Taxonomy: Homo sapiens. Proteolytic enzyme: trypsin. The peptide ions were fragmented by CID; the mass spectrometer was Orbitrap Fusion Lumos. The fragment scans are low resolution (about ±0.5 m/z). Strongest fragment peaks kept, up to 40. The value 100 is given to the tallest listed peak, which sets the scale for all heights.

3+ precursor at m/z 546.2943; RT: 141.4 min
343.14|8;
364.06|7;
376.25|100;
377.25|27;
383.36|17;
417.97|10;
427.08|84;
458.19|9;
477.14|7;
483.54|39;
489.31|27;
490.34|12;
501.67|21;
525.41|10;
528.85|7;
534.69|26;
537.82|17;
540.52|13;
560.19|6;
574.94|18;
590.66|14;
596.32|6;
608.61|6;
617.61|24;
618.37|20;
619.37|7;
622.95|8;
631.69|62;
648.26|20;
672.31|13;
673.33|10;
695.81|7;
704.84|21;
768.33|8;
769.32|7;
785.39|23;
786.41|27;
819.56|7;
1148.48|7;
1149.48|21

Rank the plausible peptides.
NDLDTLLSM[+15.9949]EIK[+229.1629], 99%

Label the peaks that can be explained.
376.25 y1 | 489.31 y2 | 618.37 y3 | 383.36 y4++ | 483.54 y6++ | 590.66 y8++ | 648.26 y9++ | 704.84 y10++ | 343.14 b3 | 458.19 b4 | 672.31 b6 | 785.39 b7 | 1148.48 b10 | 574.94 b10++ | 631.69 b11++ | 768.33 b7-NH3 | 540.52 p-H2O+++ | 377.25 y1 iso1 | 490.34 y2 iso1 | 619.37 y3 iso1

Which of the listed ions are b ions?
b3, b4, b6, b7, b10 and b11.